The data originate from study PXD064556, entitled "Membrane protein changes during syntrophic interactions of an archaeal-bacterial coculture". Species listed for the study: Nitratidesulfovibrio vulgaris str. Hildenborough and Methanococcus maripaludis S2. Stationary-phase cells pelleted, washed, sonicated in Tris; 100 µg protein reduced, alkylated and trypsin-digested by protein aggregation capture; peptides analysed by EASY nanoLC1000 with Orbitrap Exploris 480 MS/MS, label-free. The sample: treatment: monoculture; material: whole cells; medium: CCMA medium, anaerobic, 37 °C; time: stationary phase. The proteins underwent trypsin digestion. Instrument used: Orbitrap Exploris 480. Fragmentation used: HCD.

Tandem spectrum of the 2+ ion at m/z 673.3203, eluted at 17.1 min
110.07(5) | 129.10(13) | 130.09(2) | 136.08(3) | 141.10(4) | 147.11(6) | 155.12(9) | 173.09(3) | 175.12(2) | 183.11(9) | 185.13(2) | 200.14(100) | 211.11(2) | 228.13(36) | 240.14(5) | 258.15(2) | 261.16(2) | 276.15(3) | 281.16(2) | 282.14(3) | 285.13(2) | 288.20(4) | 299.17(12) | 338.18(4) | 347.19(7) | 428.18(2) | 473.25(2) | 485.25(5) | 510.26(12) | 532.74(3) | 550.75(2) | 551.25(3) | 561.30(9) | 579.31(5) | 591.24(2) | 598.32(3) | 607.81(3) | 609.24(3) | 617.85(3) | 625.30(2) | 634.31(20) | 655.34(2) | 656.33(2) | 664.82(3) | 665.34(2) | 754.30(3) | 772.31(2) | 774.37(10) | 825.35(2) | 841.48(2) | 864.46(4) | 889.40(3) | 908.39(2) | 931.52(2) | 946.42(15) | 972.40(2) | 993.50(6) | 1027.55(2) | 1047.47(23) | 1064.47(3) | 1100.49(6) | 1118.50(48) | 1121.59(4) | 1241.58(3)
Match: NIATGDTYYAEK - very strong, 99%
Modified residues: none
Theoretical neutral mass: 1344.6198 Da
Explained intensity: 68%
Bond coverage: 9 of 11
Source protein: Bifunctional NADP phosphatase/NAD kinase (MMP1489, Q6LX63)
Species: Methanococcus maripaludis
Peak identities:
- y1, 147.11
- y2, 276.15
- y3, 347.19
- y4, 510.26
- y6, 774.37
- y7, 889.40
- y8, 946.42
- y9, 1047.47
- y10, 1118.50
- b2, 228.13
- b3, 299.17
- y1-H2O, 129.10
- y1-NH3, 130.09
- y2-H2O, 258.15
- y10-H2O, 1100.49
- y10-H2O^2, 550.75
- y10-NH3^2, 551.25
- b2-NH3, 211.11
- b3-H2O, 281.16
- b3-NH3, 282.14
- a2, 200.14
- internal AT, 173.09
- internal IA, 185.13
- internal TYY, 428.18
- imm Y, 136.08